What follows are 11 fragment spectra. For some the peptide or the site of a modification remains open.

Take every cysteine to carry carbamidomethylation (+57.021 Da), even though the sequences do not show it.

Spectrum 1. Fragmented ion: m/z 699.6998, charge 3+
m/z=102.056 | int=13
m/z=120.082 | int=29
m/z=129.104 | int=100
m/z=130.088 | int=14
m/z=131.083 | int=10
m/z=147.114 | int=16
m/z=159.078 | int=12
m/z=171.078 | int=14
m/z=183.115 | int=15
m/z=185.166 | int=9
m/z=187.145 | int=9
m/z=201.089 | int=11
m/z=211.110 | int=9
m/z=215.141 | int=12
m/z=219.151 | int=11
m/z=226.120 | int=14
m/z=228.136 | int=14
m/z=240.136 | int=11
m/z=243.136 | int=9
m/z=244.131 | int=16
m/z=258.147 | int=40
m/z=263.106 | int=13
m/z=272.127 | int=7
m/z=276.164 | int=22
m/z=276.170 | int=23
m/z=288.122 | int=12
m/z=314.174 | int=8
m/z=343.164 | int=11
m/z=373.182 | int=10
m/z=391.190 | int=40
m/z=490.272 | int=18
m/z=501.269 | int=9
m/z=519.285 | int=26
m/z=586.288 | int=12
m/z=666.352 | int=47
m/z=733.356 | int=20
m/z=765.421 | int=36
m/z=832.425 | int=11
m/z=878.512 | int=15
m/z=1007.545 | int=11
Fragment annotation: -
ID: no reliable match

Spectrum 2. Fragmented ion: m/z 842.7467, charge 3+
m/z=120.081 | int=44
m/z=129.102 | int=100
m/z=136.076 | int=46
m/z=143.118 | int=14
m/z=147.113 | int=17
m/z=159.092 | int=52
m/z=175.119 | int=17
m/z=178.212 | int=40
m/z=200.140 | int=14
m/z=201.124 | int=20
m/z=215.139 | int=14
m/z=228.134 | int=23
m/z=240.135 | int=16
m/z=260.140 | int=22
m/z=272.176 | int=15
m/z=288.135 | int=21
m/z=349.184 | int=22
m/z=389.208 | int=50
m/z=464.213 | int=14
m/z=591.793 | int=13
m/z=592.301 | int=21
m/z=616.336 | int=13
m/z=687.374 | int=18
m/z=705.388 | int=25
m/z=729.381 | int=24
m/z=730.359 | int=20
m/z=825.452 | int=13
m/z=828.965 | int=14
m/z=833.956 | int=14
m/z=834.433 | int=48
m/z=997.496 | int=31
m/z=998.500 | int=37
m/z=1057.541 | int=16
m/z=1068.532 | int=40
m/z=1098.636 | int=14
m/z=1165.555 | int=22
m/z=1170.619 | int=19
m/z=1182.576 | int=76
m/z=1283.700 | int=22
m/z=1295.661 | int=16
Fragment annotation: -
ID: no reliable match

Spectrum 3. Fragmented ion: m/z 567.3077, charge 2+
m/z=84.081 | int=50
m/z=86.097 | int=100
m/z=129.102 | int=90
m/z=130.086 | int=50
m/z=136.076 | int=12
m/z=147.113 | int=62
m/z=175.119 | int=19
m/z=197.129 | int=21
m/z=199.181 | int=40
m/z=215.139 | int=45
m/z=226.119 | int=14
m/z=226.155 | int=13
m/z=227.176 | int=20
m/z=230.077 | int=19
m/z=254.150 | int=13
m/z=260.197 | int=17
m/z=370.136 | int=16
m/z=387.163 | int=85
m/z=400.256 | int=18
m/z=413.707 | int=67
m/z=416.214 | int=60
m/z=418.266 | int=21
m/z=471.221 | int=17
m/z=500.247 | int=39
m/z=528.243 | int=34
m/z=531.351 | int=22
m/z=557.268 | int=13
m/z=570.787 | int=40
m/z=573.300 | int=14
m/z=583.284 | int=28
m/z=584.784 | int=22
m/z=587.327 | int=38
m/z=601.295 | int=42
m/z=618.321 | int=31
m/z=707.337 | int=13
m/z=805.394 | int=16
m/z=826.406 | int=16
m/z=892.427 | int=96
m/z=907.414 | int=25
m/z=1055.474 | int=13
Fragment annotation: -
ID: unassigned

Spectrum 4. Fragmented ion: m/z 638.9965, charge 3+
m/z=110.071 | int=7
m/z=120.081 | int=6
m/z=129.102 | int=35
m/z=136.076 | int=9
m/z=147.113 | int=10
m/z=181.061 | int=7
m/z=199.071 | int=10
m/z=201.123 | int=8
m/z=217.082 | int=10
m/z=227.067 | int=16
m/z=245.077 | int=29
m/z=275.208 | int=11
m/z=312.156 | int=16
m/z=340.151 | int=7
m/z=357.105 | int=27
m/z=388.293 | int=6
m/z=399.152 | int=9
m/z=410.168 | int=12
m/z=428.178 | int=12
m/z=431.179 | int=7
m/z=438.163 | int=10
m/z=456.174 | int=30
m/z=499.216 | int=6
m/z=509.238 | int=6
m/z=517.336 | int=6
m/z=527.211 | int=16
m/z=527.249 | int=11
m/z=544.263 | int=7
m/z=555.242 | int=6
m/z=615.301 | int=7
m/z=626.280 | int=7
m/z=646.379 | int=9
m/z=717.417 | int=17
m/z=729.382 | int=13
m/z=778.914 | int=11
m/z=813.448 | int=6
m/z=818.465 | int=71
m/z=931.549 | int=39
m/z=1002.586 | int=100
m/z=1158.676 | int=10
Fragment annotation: -
ID: no confident match

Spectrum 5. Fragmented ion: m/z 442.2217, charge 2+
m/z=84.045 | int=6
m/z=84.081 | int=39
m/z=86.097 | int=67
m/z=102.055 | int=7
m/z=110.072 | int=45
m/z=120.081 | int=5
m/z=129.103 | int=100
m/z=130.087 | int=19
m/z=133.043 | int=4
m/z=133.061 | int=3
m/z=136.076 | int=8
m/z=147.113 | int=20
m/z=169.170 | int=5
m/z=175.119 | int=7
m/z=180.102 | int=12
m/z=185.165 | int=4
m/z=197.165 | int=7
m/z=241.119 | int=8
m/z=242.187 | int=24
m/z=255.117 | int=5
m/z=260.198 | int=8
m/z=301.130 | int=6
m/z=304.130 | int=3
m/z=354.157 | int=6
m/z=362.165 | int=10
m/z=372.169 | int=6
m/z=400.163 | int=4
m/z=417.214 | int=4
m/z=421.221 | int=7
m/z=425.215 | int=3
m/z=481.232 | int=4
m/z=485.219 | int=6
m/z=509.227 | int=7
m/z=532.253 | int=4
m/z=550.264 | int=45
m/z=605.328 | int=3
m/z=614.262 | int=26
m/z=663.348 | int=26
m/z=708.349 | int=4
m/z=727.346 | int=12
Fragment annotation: 84.081 immonium K-NH3; 86.097 immonium L/I; 129.103 y1-H2O; 130.087 y1-NH3; 147.113 y1; 242.187 y2-H2O; 255.117 b4++; 260.198 y2; 481.232 a4; 509.227 b4
ID: KS[Phospho]RGNIK via the M+1 peak
Estimated confidence: 0.70
Other candidates: KS[Phospho]RGN[Deamidated]IK (prob. 0.20)
Deamidation and a 13C precursor both add about 1 Da.

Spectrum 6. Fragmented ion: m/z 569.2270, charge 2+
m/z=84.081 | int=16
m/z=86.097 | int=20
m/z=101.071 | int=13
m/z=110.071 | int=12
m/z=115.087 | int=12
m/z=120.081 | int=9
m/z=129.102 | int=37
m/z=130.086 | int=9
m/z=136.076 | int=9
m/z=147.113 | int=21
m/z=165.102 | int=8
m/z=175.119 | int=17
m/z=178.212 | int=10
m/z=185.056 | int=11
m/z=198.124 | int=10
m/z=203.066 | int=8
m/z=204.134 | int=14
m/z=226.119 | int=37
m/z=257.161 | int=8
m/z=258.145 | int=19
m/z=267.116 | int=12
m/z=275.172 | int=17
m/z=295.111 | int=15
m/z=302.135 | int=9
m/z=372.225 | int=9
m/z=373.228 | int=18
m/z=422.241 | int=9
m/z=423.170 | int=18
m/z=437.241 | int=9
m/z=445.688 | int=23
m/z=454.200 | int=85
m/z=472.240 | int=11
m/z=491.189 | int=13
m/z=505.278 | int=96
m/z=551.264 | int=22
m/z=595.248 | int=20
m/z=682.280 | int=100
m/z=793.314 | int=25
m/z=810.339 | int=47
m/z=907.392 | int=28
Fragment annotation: 84.081 immonium K-NH3; 101.071 immonium Q; 129.102 y1-H2O; 130.086 y1-NH3; 147.113 y1; 372.225 b4; 682.280 b6; 793.314 b7-NH3; 810.339 b7
ID: KVSGT[Phospho]EQT[Phospho]K
Estimated confidence: 0.60
Other candidates: KVS[Phospho]GTEQT[Phospho]K (prob. 0.35)
Too few site-determining ions to place the modification firmly.

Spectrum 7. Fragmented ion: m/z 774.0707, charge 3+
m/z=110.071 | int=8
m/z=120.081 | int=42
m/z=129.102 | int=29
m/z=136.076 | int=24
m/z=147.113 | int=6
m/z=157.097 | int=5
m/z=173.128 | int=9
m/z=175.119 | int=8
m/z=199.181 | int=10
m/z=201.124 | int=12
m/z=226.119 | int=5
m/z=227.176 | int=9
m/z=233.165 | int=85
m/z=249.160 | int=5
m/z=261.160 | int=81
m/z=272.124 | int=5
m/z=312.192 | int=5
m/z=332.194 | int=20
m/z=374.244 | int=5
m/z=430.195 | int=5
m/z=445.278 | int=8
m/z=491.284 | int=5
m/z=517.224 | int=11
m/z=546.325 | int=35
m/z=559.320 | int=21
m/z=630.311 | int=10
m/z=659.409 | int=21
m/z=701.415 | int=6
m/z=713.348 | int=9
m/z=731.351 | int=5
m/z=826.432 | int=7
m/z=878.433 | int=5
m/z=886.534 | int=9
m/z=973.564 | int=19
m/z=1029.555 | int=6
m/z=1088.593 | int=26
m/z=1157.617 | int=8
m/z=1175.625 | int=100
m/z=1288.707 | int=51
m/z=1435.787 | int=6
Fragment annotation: -
ID: none found

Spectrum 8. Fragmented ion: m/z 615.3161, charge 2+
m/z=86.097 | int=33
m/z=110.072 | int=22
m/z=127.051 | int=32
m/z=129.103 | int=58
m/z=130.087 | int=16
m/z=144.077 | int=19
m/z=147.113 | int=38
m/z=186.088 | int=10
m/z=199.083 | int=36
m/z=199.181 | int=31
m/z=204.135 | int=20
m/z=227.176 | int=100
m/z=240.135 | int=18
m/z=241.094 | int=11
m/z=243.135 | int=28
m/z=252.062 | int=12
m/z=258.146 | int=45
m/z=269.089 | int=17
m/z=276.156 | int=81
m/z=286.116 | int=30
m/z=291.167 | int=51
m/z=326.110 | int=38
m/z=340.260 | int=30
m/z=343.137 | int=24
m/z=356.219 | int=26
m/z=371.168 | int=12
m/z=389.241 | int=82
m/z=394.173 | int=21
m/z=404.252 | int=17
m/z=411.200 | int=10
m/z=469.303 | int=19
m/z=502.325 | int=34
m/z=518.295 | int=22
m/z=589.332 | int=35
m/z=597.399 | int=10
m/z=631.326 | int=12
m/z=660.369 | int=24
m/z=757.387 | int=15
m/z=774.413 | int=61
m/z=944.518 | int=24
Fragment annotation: -
ID: no peptide assigned

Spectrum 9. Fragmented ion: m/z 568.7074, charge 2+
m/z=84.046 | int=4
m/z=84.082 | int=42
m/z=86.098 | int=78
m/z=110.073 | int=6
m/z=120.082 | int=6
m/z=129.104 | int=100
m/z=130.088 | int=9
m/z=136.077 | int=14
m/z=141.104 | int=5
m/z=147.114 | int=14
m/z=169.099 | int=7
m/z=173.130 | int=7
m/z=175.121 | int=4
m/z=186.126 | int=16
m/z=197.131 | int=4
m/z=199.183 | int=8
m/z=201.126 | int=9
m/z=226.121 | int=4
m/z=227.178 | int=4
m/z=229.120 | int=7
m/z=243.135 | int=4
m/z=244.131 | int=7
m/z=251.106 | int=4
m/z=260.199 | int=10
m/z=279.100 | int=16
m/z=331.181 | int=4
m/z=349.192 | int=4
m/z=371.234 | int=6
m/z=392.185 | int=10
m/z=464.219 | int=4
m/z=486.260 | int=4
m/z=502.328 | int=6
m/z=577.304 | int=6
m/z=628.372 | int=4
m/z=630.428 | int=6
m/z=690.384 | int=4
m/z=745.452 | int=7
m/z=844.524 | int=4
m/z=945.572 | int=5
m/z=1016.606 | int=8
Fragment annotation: 84.082 immonium K-NH3; 86.098 immonium L/I; 129.104 y1-H2O; 130.088 y1-NH3; 136.077 immonium Y; 147.114 y1; 226.121 b2-H2O; 244.131 b2; 260.199 y2
ID: KN[Deamidated]Y[Phospho]M[Oxidation]Y[Phospho]IK
Estimated confidence: 0.80
Other candidates: KNY[Phospho]M[Oxidation]Y[Phospho]IK via the M+1 peak (prob. 0.15)
Deamidation and a 13C precursor both add about 1 Da.

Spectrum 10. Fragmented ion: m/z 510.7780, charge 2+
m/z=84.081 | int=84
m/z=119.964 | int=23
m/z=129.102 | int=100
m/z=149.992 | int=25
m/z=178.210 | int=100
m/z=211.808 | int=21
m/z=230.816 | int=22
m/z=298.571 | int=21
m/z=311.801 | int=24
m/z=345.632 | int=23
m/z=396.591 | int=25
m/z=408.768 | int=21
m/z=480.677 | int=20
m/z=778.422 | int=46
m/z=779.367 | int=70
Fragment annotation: -
ID: none found

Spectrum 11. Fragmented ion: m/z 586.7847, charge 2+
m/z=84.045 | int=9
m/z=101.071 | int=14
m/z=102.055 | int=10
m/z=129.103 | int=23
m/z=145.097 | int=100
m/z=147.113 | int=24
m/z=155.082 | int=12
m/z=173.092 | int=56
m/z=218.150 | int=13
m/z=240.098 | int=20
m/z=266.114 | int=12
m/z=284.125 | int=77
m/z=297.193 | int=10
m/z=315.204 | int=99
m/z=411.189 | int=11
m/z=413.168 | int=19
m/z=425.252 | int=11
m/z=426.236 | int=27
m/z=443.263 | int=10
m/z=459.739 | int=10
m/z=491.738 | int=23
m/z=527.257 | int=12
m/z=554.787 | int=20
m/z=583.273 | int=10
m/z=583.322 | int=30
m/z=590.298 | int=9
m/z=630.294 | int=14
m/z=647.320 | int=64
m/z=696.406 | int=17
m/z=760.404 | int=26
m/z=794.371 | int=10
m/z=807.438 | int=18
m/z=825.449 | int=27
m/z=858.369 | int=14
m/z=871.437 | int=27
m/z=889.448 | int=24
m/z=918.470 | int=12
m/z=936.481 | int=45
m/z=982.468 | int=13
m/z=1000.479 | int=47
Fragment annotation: -
ID: no confident match

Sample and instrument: This sample is of Borreliella burgdorferi origin.